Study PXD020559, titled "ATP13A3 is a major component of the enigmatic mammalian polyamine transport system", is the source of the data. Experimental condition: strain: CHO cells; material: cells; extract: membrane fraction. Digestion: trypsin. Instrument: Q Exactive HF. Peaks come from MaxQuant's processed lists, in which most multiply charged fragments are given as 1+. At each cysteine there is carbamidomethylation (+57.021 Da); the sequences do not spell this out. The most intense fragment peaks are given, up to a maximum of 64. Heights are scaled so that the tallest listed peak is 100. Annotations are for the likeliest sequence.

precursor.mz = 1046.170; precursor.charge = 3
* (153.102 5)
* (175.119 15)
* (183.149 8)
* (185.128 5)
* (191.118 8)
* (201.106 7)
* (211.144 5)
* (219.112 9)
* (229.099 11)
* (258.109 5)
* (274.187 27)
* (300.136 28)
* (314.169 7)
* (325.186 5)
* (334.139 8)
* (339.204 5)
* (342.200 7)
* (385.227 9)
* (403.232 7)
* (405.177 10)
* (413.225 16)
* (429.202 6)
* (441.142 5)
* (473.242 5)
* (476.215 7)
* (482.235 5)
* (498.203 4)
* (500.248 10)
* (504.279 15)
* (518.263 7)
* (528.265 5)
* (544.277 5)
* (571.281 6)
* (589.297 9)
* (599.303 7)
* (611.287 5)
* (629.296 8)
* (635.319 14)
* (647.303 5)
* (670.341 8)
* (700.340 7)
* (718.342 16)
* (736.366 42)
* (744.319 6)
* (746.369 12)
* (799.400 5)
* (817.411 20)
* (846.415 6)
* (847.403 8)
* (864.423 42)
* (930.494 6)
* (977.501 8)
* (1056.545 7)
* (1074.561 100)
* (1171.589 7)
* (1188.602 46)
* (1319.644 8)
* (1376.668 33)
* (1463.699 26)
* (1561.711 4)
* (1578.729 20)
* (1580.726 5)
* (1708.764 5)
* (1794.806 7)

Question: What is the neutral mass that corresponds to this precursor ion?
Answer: 3135.488 Da, calculated as (m/z − 1.00728) × 3.

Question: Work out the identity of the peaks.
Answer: 175.119 [y(1) +R] | 274.187 [y(2) +V] | 403.232 [y(3) +E] | 504.279 [y(4) +T] | 635.319 [y(5) +M] | 736.366 [y(6) +T] | 864.423 [y(7) +Q] | 977.501 [y(8) +I] | 1074.561 [y(9) +P] | 1188.602 [y(10) +N] | 1319.644 [y(11) +M] | 1376.668 [y(12) +G] | 1463.699 [y(13) +S] | 1578.729 [y(14) +N(deam)] | 1794.806 [y(16) +SE] | 219.112 [b(2) +AF] | 405.177 [b(4) +AD] | 476.215 [b(5) +A] | 589.297 [b(6) +L] | 718.342 [b(7) +E] | 817.411 [b(8) +V] | 930.494 [b(9) +I] | 846.415 [y(7)-H2O] | 847.403 [y(7)-NH3] | 1056.545 [y(9)-H2O] | 1171.589 [y(10)-NH3] | 1561.711 [y(14)-NH3] | 571.281 [b(6)-H2O] | 799.400 [b(8)-H2O] | 191.118 [a(2)] | 183.149 [internal IP-CO] | 185.128 [internal AL] | 201.106 [internal PM-CO] | 211.144 [internal IP] | 229.099 [internal PM] | 258.109 [internal ADA] | 300.136 [internal PMA] | 314.169 [internal ALE] | 325.186 [internal NPI] | 334.139 [internal FAD] | 339.204 [internal PIQ] | 342.200 [internal LEV] | 629.296 [internal PMALSE]

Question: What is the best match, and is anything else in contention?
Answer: AFADALEVIPMALSEN(deam)SGMNPIQTMTEVR
Match confidence: 0.98
Alternatives: none